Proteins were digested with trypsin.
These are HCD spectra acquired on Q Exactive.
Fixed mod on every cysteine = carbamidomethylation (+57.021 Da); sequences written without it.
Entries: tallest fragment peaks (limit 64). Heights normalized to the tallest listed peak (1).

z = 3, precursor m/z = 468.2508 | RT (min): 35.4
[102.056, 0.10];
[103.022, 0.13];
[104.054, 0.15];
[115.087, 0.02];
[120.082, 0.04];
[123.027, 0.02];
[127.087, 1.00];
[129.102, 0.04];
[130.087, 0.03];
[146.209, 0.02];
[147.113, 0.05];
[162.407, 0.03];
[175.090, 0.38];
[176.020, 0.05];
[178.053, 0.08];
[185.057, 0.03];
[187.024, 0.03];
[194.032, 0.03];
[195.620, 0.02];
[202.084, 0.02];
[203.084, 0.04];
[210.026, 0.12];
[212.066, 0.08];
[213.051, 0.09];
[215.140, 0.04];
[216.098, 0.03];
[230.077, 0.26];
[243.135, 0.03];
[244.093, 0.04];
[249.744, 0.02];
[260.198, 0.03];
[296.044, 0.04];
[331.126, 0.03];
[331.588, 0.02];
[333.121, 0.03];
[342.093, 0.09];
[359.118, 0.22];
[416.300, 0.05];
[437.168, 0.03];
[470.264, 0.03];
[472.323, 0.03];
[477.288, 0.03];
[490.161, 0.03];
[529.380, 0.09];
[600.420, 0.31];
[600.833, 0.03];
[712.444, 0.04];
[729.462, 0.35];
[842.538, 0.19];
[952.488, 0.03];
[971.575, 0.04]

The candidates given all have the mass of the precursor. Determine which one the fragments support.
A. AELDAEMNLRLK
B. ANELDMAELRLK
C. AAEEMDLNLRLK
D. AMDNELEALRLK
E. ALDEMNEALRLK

D

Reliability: almost certain, 99%
Assigned peaks: 102.056 (imm E); 104.054 (imm M); 129.102 (y(1)-H2O); 130.087 (y(1)-NH3); 147.113 (y(1)); 175.090 (a(2)); 203.084 (b(2)); 260.198 (y(2)); 359.118 (int(DNE)); 416.300 (y(3)); 477.288 (y(8)-H2O++); 490.161 (int(MDNE)); 529.380 (y(4)); 600.420 (y(5)); 600.833 (y(10)++); 712.444 (y(6)-NH3); 729.462 (y(6)); 842.538 (y(7)); 971.575 (y(8))